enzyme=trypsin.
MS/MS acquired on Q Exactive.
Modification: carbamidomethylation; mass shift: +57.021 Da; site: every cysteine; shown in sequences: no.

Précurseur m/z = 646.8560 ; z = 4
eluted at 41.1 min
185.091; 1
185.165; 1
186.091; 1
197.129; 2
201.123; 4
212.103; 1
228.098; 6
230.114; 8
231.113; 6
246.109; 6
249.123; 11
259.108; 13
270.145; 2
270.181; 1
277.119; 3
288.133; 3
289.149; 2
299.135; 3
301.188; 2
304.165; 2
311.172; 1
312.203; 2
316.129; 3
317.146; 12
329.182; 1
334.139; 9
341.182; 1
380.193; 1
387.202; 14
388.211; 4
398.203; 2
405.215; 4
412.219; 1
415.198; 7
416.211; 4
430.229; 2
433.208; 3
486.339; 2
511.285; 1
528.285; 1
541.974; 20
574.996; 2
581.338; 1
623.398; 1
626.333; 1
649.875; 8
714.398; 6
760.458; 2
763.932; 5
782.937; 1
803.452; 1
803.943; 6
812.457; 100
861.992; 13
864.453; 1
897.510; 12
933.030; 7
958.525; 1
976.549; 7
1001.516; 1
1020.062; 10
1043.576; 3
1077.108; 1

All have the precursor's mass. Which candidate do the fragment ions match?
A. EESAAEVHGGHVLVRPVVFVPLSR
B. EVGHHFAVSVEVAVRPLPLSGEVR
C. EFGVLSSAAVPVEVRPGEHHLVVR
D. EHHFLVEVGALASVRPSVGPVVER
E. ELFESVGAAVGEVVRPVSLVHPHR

Option: C; peptide: EFGVLSSAAVPVEVRPGEHHLVVR.

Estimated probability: 0.99
Peaks accounted for: int. VP 197.129; int. LS 201.123; int. SAA-H2O 212.103; int. SSA-H2O 228.098; int. SAA 230.114; int. SSA 246.109; a2 249.123; b2-H2O 259.108; int. GVL 270.181; b2 277.119; int. FGV 304.165; y5²⁺ 312.203; b3-H2O 316.129; int. SSAA 317.146; int. SAAV 329.182; b3 334.139; int. HHL 388.211; a4 405.215; b4-H2O 415.198; b4 433.208; y4 486.339; b5-H2O 528.285; y14³⁺ 541.974; y15³⁺ 574.996; int. PVEVR 581.338; y5 623.398; y11²⁺ 649.875; y12²⁺ 714.398; y6 760.458; y13²⁺ 763.932; y14-H2O²⁺ 803.452; y14-NH3²⁺ 803.943; y14²⁺ 812.457; y15²⁺ 861.992; y16²⁺ 897.510; y17²⁺ 933.030; y18²⁺ 976.549; y19²⁺ 1020.062; y9 1043.576